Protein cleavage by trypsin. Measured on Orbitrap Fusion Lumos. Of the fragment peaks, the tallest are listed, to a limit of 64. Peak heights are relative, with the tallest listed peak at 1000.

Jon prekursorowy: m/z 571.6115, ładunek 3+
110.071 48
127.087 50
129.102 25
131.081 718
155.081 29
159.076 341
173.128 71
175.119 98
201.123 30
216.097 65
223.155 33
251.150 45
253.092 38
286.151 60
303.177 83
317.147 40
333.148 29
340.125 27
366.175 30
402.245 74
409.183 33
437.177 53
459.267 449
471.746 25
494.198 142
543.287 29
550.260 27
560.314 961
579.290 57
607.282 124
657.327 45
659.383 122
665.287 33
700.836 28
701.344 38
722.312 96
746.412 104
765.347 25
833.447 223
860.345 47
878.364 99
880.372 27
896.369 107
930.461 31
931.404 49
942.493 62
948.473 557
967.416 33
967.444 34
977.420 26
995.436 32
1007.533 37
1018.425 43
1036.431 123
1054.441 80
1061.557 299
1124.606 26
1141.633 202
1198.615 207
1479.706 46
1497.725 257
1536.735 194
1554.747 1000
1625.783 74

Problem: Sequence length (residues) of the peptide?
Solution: 17 residues in total.

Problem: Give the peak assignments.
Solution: 175.12 y1 +R, 303.18 y2 +Q, 402.25 y3 +V, 459.27 y4 +G, 560.31 y5 +T, 659.38 y6 +V, 746.41 y7 +S, 833.45 y8 +S, 948.47 y9 +D, 1061.56 y10 +I, 1198.62 y11 +H, 657.33 y12(2+) +D, 700.84 y13(2+) +S, 1497.73 y14 +P, 1554.75 y15 +G, 1625.78 y16 +A, 159.08 b2 +SA, 216.10 b3 +G, 765.35 b8, 880.37 b9 +D, 967.42 b10 +S, 1054.44 b11 +S, 286.15 y2-NH3, 543.29 y5-NH3, 930.46 y9-H2O, 1479.71 y14-H2O, 1536.74 y15-H2O, 1036.43 b11-H2O, 131.08 a2, 127.09 int. GP-CO, 155.08 int. GP, 173.13 int. VT-CO, 201.12 int. VT, 223.16 int. HI-CO, 251.15 int. HI, 253.09 int. DH, 340.13 int. SDH, 366.18 int. DHI, 437.18 int. PSDH, 550.26 int. PSDHI, 665.29 int. PSDHID, 110.07 imm. H, 701.34 y13(2+) isotope

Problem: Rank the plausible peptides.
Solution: SAGPSDHIDSSVTGVQR
Confidence: high
Next best: none

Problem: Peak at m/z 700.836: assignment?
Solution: m/z 700.836 is identified as y13(2+), representing the last 13 residues (SDHIDSSVTGVQR), charge 2+.

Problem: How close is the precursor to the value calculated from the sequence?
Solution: The mass error is +0.1 ppm, as the calculated m/z is 571.6115.